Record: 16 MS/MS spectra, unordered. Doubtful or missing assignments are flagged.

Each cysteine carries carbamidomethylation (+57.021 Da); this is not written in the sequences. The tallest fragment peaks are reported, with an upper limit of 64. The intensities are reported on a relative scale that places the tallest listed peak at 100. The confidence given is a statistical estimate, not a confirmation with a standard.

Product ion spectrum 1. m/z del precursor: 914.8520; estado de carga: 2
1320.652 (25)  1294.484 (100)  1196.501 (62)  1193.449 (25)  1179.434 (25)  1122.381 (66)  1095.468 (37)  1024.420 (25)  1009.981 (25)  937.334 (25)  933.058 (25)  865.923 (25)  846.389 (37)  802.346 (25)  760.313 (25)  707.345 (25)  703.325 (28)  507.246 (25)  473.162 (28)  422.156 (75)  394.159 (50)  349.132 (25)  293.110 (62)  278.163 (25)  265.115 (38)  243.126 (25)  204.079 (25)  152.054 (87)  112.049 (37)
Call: YEEITASCS[+79.9663]CGNVMK
Certainty: likely, 65%
Runners-up: YEEITAS[+79.9663]CSCGNVMK (unlikely, 25%)
Too few site-determining ions to place the modification firmly.
Interpreted peaks, assuming the first:
1122.381 y9
1294.484 y11
293.110 b2
422.156 b3
1024.420 y9-H3PO4
1196.501 y11-H3PO4
265.115 a2
394.159 a3

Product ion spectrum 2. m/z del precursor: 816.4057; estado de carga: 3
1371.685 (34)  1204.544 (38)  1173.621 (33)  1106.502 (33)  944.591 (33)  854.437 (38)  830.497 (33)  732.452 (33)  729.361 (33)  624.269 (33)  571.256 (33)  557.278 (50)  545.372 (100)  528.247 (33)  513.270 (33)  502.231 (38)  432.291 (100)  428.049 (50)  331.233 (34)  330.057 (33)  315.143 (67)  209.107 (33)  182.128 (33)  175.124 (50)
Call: GEQVVNIGSQDM[+15.9949]NDNVWLTLAK
Certainty: possible, 60%
Runners-up: something else (possible, 40%)
Interpreted peaks:
331.233 y3
545.372 y5
830.497 y7
1173.621 y10
513.270 b5
1371.685 y12-CH4SO

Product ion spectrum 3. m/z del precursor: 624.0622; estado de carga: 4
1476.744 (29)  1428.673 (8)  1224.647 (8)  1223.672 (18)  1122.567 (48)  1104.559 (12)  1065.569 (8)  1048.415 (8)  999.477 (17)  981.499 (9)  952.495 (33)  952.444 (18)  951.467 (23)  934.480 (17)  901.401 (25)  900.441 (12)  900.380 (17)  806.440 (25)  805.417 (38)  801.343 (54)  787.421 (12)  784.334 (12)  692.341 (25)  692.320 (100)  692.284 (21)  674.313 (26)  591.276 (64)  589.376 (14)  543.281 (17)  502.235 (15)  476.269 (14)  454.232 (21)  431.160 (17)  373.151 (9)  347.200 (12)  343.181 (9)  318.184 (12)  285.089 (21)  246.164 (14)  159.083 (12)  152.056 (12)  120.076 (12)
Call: WDEVGVDVVAEATGLFLTDETAR
Certainty: probable, 90%
Interpreted peaks:
347.200 y3
591.276 y5
692.320 y6
805.417 y7
1065.569 y9
1122.567 y10
431.160 b3
801.343 b7
999.477 b9
1428.673 b14
674.313 y6-H2O
934.480 y8-H2O
1104.559 y10-H2O
1476.744 y14-H2O
318.184 internal GLF

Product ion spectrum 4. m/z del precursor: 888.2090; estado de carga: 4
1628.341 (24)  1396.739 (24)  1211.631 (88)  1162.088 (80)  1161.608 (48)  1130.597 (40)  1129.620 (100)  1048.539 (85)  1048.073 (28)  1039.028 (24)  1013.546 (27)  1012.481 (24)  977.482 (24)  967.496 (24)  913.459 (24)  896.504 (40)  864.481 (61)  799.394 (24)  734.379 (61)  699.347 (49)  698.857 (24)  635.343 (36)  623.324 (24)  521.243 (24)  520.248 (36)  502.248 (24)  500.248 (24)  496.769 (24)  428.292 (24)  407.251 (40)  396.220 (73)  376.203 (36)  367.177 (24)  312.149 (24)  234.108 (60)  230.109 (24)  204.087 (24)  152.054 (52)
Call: RLHSEQLQFEQAQTQQAAVQVPGIQTLGTQSQ
Certainty: probable, 90%
Interpreted peaks:
234.108 y2
734.379 y7
407.251 b3
623.324 b5
376.203 b6++
864.481 b7
496.769 b8++
698.857 b11++
1012.481 b17++
1211.631 y12-NH3
1039.028 b18-H2O++

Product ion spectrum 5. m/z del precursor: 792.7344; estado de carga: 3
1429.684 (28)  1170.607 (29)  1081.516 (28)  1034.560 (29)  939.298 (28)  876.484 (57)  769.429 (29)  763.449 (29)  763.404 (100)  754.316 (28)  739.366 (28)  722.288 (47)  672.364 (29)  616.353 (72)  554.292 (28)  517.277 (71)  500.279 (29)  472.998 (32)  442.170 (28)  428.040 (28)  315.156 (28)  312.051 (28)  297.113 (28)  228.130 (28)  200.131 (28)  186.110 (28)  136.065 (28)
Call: QVLFTTPYYDNSALFVGQQGK
Certainty: probable, 90%
Interpreted peaks:
517.277 y5
616.353 y6
763.404 y7
876.484 y8
1034.560 y10
228.130 b2
1429.684 b12
672.364 b6-H2O
769.429 b7-H2O

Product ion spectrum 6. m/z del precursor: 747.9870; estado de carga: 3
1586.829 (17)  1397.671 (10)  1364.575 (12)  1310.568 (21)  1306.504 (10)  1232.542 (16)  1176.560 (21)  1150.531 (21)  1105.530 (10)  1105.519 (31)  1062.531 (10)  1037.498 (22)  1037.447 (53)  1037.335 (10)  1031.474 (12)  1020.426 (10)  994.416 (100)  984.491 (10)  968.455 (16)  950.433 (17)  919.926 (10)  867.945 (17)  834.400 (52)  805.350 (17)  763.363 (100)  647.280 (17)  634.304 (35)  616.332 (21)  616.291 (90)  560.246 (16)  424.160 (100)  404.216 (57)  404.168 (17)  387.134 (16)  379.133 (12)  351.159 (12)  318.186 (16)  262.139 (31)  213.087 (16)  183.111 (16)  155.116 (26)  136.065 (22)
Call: HGDNPLNGYS[+79.9663]ICAFPDAADK
Certainty: confident, 98%
Interpreted peaks:
262.139 y2
404.216 y4
616.291 y6
763.363 y7
834.400 y8
994.416 y9
424.160 b4
634.304 b6
805.350 b8
1037.447 b10-H3PO4
1150.531 b11-H3PO4
1310.568 b12-H3PO4
213.087 internal PD

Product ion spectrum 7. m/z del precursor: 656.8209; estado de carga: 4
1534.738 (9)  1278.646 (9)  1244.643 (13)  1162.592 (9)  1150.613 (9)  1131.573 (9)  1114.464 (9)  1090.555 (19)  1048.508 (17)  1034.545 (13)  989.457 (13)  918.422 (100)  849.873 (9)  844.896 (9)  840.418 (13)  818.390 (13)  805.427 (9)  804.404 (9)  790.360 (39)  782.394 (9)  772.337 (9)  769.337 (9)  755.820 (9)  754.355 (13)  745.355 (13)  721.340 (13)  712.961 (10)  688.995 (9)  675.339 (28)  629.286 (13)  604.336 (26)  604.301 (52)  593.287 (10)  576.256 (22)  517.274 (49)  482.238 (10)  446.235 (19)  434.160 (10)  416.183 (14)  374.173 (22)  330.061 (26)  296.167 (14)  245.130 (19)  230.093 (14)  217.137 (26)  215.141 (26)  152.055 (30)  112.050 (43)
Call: LMEIAQQQHAQQQTAGADASANNAK
Certainty: probable, 90%
Interpreted peaks:
446.235 y4
517.274 y5
604.301 y6
675.339 y7
790.360 y8
918.422 y10
989.457 y11
245.130 b2
374.173 b3
1534.738 b13
818.390 b14++
844.896 b15-H2O++
217.137 a2

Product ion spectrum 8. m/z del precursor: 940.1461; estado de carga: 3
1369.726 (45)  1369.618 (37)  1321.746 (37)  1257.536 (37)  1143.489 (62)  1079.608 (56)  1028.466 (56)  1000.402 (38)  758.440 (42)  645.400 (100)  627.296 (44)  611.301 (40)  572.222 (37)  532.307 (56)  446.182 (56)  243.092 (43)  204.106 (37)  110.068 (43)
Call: TVHCCELQDILQNQYSALITNIGK
Certainty: possible, 60%
Runners-up: something else (possible, 40%)
Interpreted peaks:
532.307 y5
1079.608 y10
572.222 b9++
1369.618 b11

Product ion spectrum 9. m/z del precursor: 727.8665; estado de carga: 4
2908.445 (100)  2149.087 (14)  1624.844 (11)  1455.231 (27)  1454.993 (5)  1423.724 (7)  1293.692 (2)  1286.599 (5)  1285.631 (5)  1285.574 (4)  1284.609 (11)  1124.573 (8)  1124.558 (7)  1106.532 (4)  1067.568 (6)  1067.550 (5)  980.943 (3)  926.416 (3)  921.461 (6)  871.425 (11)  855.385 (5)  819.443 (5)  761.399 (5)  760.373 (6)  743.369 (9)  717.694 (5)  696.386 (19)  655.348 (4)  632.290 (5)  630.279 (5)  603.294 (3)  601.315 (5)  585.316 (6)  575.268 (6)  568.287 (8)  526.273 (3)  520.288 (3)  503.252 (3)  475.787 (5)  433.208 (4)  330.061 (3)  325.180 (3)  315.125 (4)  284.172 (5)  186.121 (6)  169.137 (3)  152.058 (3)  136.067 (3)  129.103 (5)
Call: RM[+15.9949]EAAGKPTDKPNLVCGPVQICWHK
Certainty: probable, 90%
Interpreted peaks:
284.172 y2
630.279 y4
743.369 y5
871.425 y6
1067.550 y8
1124.573 y9
1284.609 y10
2149.087 y18
575.268 b5
632.290 b6
760.373 b7
601.315 b11++
1624.844 b15
921.461 b17++
129.103 y1-H2O
568.287 b6-CH4SO
696.386 b7-CH4SO
2908.445 parent

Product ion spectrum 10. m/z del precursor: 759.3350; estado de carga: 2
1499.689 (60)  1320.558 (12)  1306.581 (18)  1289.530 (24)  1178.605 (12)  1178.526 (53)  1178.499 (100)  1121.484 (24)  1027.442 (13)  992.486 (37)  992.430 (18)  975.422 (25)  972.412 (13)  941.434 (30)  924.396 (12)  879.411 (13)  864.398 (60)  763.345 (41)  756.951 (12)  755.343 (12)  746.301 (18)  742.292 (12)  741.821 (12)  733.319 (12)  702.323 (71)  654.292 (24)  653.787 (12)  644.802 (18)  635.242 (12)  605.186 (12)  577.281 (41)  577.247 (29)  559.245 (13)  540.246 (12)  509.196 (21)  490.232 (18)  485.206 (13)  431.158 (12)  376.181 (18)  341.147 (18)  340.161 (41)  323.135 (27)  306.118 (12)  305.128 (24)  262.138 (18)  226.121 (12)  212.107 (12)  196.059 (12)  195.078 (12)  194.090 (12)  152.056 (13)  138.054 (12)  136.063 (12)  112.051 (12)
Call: NPQGEQTWSNNDK
Certainty: confident, 99%
Interpreted peaks:
262.138 y2
376.181 y3
490.232 y4
577.247 y5
763.345 y6
864.398 y7
992.430 y8
1121.484 y9
1178.499 y10
1306.581 y11
653.787 y11++
702.323 y12++
340.161 b3
654.292 b6
755.343 b7
559.245 y5-H2O
746.301 y6-NH3
975.422 y8-NH3
1289.530 y11-NH3
194.090 b2-H2O
195.078 b2-NH3
323.135 b3-NH3
509.196 b5-NH3
924.396 b8-NH3
226.121 internal PQ
540.246 internal PQGEQ

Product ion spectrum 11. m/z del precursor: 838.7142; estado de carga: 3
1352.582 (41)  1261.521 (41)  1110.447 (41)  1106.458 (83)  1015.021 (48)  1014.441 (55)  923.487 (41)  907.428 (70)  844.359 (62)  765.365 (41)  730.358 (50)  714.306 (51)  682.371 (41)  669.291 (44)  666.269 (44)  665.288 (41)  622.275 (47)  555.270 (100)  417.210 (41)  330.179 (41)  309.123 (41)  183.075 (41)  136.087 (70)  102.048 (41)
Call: EAGDNTIVFTNFVDFDSSWGHR
Certainty: possible, 60%
Runners-up: something else (possible, 40%)
Interpreted peaks:
555.270 y4
844.359 y7
1106.458 y9
1352.582 y11
183.075 b2-H2O

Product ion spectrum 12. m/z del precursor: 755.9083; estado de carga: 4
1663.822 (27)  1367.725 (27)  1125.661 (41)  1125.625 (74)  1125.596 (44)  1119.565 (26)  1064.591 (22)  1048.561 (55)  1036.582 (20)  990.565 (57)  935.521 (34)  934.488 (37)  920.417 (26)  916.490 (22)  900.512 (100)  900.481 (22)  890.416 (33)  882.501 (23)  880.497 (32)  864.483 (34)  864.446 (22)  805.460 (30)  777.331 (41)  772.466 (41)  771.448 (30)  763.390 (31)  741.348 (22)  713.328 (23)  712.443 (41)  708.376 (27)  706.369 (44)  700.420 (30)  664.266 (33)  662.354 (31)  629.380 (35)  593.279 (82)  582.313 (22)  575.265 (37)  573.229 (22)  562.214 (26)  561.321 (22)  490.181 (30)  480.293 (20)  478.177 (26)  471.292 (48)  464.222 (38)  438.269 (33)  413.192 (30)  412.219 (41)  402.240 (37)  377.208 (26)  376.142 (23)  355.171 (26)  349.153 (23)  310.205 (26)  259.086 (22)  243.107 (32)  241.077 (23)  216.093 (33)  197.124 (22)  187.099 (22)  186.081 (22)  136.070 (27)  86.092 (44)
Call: TNPVLQLNLANAYLQGGQPQEAANILNR
Certainty: probable, 90%
Interpreted peaks:
402.240 y3
629.380 y5
700.420 y6
771.448 y7
900.481 y8
1125.596 y10
1367.725 y13
412.219 b4
880.497 b8
1064.591 b10
1119.565 y21-NH3++

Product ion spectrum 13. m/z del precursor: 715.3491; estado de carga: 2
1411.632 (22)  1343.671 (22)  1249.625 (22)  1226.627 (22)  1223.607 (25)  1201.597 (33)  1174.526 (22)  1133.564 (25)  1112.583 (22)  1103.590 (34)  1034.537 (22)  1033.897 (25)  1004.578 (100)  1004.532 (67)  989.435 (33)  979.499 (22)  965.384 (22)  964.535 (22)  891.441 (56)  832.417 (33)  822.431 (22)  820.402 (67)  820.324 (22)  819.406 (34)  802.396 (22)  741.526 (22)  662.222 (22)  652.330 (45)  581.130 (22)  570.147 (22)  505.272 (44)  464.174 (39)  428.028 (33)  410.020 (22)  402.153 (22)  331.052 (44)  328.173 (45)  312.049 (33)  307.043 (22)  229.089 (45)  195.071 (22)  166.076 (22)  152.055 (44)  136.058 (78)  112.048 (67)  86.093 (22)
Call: NNVLS[+79.9663]GLFCGLR
Certainty: probable, 90%
Interpreted peaks:
652.330 y5
822.431 y7
989.435 y8
1201.597 y10
229.089 b2
891.441 y8-H3PO4
1004.532 y9-H3PO4
1103.590 y10-H3PO4

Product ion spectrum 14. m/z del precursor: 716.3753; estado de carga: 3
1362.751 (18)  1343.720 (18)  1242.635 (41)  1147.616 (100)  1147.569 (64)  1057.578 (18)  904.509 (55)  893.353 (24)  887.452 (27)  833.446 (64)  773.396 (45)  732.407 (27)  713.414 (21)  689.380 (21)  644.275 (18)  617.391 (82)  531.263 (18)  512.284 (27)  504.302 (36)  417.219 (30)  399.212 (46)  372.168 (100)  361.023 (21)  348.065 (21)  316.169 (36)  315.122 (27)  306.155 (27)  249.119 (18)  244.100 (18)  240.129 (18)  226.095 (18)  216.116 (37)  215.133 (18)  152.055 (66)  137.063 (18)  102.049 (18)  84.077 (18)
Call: GWQVPAFTLGGEATDIVVMR
Certainty: probable, 90%
Interpreted peaks:
306.155 y2
504.302 y4
617.391 y5
732.407 y6
833.446 y7
904.509 y8
1147.569 y11
372.168 b3
887.452 b8
1242.635 y12-H2O
1343.720 y13-H2O
226.095 b2-H2O
216.116 a2
316.169 internal PAF

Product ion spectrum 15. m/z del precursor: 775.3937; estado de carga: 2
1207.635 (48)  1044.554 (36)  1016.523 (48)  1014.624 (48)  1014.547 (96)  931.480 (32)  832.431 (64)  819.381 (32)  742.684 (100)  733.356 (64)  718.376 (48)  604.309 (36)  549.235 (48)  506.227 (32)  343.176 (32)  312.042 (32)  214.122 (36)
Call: NVEYLVVEAAGETR
Certainty: confident, 99%
Interpreted peaks:
604.309 y6
733.356 y7
832.431 y8
931.480 y9
1044.554 y10
1207.635 y11
214.122 b2
506.227 b4
718.376 b6

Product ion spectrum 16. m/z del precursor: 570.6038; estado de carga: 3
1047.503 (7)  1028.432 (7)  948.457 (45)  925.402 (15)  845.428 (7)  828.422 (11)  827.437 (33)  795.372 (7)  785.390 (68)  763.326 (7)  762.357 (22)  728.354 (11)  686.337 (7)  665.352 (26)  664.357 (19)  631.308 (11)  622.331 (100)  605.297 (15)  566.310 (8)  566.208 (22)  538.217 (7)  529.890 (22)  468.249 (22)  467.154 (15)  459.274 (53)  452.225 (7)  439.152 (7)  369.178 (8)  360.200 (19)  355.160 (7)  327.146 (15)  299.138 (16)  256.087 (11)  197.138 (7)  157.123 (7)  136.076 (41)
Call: DS[+79.9663]AIVPVYYYVNAR
Certainty: confident, 99%
Interpreted peaks:
360.200 y3
459.274 y4
622.331 y5
785.390 y6
948.457 y7
467.154 b4
762.357 b7
925.402 b8
605.297 y5-NH3
369.178 b4-H3PO4
468.249 b5-H3PO4
664.357 b7-H3PO4
827.437 b8-H3PO4
136.076 imm(Y)

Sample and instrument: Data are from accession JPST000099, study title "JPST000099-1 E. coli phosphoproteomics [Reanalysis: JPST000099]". The origin of the sample is Escherichia coli. Peptides were produced with trypsin as the protease. Data acquired on TripleTOF 5600.